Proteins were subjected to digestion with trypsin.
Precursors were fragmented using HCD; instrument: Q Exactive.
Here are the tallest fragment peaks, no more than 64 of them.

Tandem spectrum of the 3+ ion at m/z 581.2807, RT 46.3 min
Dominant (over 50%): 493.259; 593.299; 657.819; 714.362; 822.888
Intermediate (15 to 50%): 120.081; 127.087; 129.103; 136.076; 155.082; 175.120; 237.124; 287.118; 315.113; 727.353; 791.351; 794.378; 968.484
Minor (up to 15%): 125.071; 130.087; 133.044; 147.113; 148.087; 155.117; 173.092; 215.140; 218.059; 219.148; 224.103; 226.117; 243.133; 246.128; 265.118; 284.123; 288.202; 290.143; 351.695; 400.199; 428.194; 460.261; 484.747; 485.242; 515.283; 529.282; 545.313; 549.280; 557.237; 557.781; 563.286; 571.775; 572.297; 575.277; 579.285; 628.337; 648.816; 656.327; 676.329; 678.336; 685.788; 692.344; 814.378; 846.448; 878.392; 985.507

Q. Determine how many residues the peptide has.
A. Number of residues: 15.

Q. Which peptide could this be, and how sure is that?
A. PGC(cam)LEAEPGELERER
Estimated confidence: 99%

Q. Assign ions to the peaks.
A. a2 = 127.087 | imm(C(cam)) = 133.044 | b2 = 155.082 | y1 = 175.120 | int. LE-28 = 215.140 | int. GC(cam) = 218.059 | int. LE = 243.133 | int. EPG = 284.123 | a3 = 287.118 | b3 = 315.113 | y5(2+) = 351.695 | a4 = 400.199 | b4 = 428.194 | y3 = 460.261 | y8-17(2+) = 484.747 | y8(2+) = 493.259 | b5 = 557.237 | y9(2+) = 557.781 | p-18(3+) = 575.277 | y10(2+) = 593.299 | y11-18(2+) = 648.816 | y11(2+) = 657.819 | y12(2+) = 714.362 | y13(2+) = 794.378 | y14-17(2+) = 814.378 | y14(2+) = 822.888 | y8-17 = 968.484 | y8 = 985.507

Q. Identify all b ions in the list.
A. b2, b3, b4 and b5.

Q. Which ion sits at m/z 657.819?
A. The peak at m/z 657.819 belongs to y11(2+), i.e. the last 11 residues (EAEPGELERER), charge 2+.

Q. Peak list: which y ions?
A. y1, y3, y5, y8, y9, y10, y11, y12, y13 and y14.